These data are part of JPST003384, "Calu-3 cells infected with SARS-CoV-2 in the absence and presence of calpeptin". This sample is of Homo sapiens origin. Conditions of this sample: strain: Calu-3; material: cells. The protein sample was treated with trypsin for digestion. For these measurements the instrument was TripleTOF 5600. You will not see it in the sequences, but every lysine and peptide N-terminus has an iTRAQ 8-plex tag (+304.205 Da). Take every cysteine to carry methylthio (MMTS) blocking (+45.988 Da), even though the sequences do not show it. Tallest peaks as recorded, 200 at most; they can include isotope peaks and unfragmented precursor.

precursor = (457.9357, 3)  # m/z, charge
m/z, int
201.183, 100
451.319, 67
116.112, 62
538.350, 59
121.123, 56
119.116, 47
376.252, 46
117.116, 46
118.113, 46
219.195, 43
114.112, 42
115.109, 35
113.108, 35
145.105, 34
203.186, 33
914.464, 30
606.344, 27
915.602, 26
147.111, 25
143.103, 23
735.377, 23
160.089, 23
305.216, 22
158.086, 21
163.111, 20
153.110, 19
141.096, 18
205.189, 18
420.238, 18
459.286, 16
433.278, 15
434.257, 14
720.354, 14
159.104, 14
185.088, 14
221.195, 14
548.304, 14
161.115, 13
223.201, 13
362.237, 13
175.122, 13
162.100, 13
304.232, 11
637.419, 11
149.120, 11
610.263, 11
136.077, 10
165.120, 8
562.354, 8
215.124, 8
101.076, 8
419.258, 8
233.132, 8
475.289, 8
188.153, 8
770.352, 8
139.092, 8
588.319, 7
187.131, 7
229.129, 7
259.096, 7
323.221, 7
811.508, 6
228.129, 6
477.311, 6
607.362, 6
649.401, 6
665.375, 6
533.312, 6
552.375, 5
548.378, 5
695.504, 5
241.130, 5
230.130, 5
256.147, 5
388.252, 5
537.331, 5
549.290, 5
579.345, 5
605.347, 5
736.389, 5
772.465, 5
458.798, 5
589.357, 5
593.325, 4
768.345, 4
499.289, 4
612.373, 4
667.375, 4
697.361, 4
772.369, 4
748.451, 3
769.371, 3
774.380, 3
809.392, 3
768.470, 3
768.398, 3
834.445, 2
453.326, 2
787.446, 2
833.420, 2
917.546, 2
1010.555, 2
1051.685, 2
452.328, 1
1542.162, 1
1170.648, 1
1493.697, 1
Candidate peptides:
* ATEEVSK	0.95
Molecular formula: C45[13C]14H102N14[15N]2O20
Calculated monoisotopic mass: 1370.7867 Da
Precursor mass error: -1.0 ppm
Explained intensity: 39%
Bond coverage: 5 of 6
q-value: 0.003
Neutral mass: 1370.785 Da
Residues the ladder does not order: T2-E3
Peak labels:
reporter ion	113.108
reporter ion	114.112
reporter ion	115.109
reporter ion	116.112
reporter ion	117.116
reporter ion	118.113
reporter ion	119.116
reporter ion	121.123
b1	376.252
y1	451.319
y2	538.350
b3-H2O	588.319
b3	606.344
y3	637.419
b4	735.377
y4-H2O	748.451
b5	834.445